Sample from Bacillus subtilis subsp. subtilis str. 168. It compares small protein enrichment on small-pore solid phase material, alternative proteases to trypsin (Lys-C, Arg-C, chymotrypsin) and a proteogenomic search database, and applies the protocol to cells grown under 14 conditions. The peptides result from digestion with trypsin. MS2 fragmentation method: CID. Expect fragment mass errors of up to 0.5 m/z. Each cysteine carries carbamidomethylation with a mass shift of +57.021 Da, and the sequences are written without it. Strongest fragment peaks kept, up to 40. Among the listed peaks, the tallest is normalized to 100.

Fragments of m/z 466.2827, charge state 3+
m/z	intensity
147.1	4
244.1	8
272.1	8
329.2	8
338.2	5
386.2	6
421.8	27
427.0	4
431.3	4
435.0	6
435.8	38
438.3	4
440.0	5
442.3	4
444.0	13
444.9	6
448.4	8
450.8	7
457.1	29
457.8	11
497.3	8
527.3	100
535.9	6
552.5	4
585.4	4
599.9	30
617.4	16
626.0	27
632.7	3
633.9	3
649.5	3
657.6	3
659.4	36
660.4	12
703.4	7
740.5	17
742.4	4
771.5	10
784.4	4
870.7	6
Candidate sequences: {"KVVGLCNVPIGIK": "almost certain, 99%"}
Monoisotopic mass: 1395.8272 Da
Mass error: -0.7 ppm
Intensity explained: 46%
Bond coverage: 7 of 12
Protein's organism: Bacillus subtilis
Measured neutral mass: 1395.826 Da
Stretches of unproven order: K1-V2, G4-L5, P9-I12
Peak annotations: 147.1 y1 +K, 527.3 y5, 740.5 y7 +NV, 450.8 y8++ +C, 535.9 y10++ +GL, 585.4 y11++ +V, 497.3 b5, 329.2 b6++ +C, 771.5 b7 +N, 386.2 b7++, 435.8 b8++ +V, 626.0 b12++